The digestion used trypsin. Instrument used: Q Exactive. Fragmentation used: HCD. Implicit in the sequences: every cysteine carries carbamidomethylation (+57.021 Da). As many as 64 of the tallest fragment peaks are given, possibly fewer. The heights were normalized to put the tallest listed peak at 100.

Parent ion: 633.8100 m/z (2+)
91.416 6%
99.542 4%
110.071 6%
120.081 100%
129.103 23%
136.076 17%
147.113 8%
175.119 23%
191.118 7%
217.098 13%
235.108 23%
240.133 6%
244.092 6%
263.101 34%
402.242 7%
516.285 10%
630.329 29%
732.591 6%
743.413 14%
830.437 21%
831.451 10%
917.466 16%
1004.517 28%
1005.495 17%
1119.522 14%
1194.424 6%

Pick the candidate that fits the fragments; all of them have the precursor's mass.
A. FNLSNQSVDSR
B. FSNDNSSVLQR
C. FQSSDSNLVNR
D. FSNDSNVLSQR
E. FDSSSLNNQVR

Answer: E
Tally of matched b and y ions: 3 for A, 3 for B, 2 for C, 3 for D and 10 for E.

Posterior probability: 99%
Annotated peaks:
120.081 → imm F
175.119 → y1
235.108 → a2
263.101 → b2
402.242 → y3
516.285 → y4
630.329 → y5
743.413 → y6
830.437 → y7
917.466 → y8
1004.517 → y9
1119.522 → y10